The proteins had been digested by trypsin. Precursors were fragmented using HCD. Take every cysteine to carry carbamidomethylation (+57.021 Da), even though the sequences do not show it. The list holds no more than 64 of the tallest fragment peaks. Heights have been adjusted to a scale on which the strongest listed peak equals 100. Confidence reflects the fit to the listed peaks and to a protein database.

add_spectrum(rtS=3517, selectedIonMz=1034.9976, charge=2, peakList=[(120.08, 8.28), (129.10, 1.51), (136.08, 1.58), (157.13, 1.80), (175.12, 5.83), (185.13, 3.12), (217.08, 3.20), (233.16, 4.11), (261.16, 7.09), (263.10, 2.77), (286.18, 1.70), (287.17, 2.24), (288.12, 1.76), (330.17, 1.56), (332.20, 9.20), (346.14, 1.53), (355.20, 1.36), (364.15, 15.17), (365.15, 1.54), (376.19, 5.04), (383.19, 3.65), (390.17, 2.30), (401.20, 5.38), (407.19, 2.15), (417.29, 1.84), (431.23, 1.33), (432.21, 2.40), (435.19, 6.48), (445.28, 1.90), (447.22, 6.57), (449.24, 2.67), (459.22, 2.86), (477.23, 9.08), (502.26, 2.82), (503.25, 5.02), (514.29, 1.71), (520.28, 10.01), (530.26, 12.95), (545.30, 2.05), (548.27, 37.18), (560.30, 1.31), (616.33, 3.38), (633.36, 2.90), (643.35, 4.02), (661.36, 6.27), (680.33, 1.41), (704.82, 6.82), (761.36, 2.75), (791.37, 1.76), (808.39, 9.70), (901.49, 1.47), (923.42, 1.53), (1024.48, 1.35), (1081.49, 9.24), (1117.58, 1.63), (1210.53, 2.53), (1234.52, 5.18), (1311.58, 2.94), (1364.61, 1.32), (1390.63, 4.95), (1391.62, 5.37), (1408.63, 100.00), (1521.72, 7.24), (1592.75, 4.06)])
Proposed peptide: TDFLAIPTEGTDQNYIDR
Conf.: confident
Theoretical neutral mass: 2067.9749 Da
Error: +2.8 ppm
Explained intensity: 84%
Cleavages seen: 13 of 17
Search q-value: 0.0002
Precursor neutral mass: 2067.981 Da
Residues the ladder does not order: T1-D2, N14-D17
Labelled peaks: 120.08 Imm-F | 136.08 Imm-Y | 157.13 internal LA-CO | 175.12 y1 | 185.13 internal LA | 217.08 b2 | 233.16 internal FL-CO | 261.16 internal FL | 263.10 internal DF | 288.12 internal TEG | 332.20 internal FLA | 346.14 b3-H2O | 364.15 b3 | 376.19 internal DFL | 445.28 internal FLAI | 447.22 internal DFLA | 449.24 a4 | 459.22 b4-H2O | 477.23 b4 | 520.28 a5 | 530.26 b5-H2O | 548.27 b5 | 633.36 a6 | 643.35 b6-H2O | 661.36 b6 | 680.33 y5 | 704.82 y12²⁺ | 761.36 y13²⁺ | 791.37 y6-NH3 | 808.39 y6 | 923.42 y7 | 1024.48 y8 | 1081.49 y9 | 1210.53 y10 | 1311.58 y11 | 1390.63 y12-H2O | 1391.62 y12-NH3 | 1408.63 y12 | 1521.72 y13 | 1592.75 y14